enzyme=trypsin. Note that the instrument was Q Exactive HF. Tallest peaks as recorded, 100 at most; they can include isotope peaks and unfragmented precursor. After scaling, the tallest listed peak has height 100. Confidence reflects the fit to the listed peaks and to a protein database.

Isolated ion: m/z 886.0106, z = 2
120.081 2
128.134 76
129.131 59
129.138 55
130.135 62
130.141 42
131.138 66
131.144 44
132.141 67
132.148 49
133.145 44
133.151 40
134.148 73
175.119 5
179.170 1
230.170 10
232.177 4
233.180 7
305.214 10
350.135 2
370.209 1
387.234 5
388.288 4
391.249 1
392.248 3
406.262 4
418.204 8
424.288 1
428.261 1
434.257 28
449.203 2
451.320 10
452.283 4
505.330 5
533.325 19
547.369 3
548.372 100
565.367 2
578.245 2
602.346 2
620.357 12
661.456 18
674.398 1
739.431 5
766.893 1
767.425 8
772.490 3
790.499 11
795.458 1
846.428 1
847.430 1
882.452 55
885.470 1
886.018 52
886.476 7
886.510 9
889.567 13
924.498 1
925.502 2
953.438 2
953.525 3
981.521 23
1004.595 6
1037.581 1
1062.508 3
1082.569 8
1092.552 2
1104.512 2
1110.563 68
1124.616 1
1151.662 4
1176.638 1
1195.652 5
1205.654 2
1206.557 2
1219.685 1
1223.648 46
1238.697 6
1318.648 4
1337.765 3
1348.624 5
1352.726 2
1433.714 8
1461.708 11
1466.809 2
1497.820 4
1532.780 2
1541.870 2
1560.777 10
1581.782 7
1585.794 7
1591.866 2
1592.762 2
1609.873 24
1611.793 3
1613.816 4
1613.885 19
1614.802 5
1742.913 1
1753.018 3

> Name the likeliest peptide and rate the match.
- [+304.2071]-EVSFDVELPK[+304.2071] | 99%

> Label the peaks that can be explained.
120.08 [imm(F)], 128.13 [reporter ion], 129.13 [reporter ion], 129.14 [reporter ion], 130.14 [reporter ion], 130.14 [reporter ion], 131.14 [reporter ion], 131.14 [reporter ion], 132.14 [reporter ion], 132.15 [reporter ion], 133.15 [reporter ion], 133.15 [reporter ion], 134.15 [reporter ion], 305.21 [tag ion], 350.14 [internal SFD], 406.26 [a1], 434.26 [b1], 449.20 [internal VSFD], 451.32 [y1], 505.33 [a2], 533.33 [b2], 548.37 [y2], 602.35 [b3-H2O], 620.36 [b3], 661.46 [y3], 739.43 [a4], 767.43 [b4], 772.49 [y4-H2O], 790.50 [y4], 882.45 [b5], 889.57 [y5], 953.53 [a6], 981.52 [b6], 1004.60 [y6], 1082.57 [a7], 1092.55 [b7-H2O], 1110.56 [b7], 1151.66 [y7], 1195.65 [a8], 1223.65 [b8], 1238.70 [y8], 1337.77 [y9]

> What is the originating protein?
Inter-alpha-trypsin inhibitor heavy chain H3 (Itih3, Q63416), residues 76 to 85.